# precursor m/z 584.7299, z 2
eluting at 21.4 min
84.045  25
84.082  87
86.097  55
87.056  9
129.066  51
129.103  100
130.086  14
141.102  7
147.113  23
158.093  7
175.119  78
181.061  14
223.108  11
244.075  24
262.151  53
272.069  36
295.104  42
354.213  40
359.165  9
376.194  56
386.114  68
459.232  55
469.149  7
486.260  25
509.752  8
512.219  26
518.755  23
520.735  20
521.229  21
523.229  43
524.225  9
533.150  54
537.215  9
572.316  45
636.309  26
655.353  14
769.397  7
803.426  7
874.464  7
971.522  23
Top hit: [Gln->pyro-Glu]-QC[Carbamidomethyl]NM[Oxidation]LM[Oxidation]NSR
P(correct): 99%
Close rivals: n/a
Modifications: cyclisation to pyroglutamate on the N-terminus, carbamidomethylation on C2, oxidation on M4 and oxidation on M6
Calculated monoisotopic mass: 1167.4471 Da
Mass error: -1.6 ppm
Explained intensity: 52%
Bonds covered: 7 of 8
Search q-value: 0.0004
Measured neutral mass: 1167.445 Da
Residues whose order the peaks leave open: Q1-C2
Fragment matches: 84.045 -> a1; 86.097 -> imm(L/I); 87.056 -> imm(N); 158.093 -> y1-NH3; 175.119 -> y1; 244.075 -> a2; 262.151 -> y2; 272.069 -> b2; 359.165 -> y3-NH3; 376.194 -> y3; 386.114 -> b3; 459.232 -> y4-CH4SO; 469.149 -> b4-CH4SO; 523.229 -> y4; 533.150 -> b4; 572.316 -> y5-CH4SO; 636.309 -> y5

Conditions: In terms of species, the sample is from Leishmania mexicana MHOM/GT/2001/U1103. Proteolysis was carried out with trypsin. The mass spectrometer was Q Exactive.